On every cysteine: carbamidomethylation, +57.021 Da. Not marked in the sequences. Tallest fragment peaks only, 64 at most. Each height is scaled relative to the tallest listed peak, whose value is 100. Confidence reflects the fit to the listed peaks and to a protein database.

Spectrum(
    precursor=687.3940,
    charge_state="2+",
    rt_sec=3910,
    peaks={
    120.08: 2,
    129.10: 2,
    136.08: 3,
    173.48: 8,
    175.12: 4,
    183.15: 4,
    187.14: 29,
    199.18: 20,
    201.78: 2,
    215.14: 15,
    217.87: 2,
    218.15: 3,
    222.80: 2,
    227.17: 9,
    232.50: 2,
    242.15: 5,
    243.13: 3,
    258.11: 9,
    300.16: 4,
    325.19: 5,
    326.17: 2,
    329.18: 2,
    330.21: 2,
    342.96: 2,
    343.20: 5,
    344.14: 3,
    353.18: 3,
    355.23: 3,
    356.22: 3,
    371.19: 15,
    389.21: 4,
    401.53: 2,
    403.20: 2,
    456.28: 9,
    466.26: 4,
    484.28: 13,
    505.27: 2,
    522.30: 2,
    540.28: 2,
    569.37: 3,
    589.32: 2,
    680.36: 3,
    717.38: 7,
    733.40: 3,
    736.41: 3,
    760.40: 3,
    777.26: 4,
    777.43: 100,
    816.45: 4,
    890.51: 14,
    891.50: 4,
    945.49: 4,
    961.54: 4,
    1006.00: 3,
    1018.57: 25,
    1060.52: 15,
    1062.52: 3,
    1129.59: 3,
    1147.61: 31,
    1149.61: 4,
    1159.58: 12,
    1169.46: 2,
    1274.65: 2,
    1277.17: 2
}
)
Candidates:
* ILEGAIPGTFVTR 99%
Modifications: none
Formula: C63H104N16O18
Mass error: +1.5 ppm
Bonds covered: 8 of 12
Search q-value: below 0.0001
Ion assignments: 175.12 -> y1; 522.30 -> y4; 680.36 -> y6; 777.43 -> y7; 389.21 -> y7 2+; 890.51 -> y8; 961.54 -> y9; 1018.57 -> y10; 1147.61 -> y11; 227.17 -> b2; 356.22 -> b3; 484.28 -> b5; 505.27 -> y4-NH3; 760.40 -> y7-NH3; 1129.59 -> y11-H2O; 466.26 -> b5-H2O; 199.18 -> a2; 456.28 -> a5; 242.15 -> int(GAI); 243.13 -> int(LE); 258.11 -> int(EGA); 300.16 -> int(LEG); 371.19 -> int(LEGA); 403.20 -> int(PGTF); 120.08 -> Imm-F
Probable co-eluting peptide: TLVDEVQELEAK [z=2] - 215.14 -> b2; 218.15 -> y2; 589.32 -> y5; 816.45 -> y7; 945.49 -> y8; 1060.52 -> y9; 1159.58 -> y10

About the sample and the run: Species: Mus musculus. Sample conditions: strain: CD-1 IGS. For digestion, trypsin was used. The spectra were recorded on Orbitrap Fusion.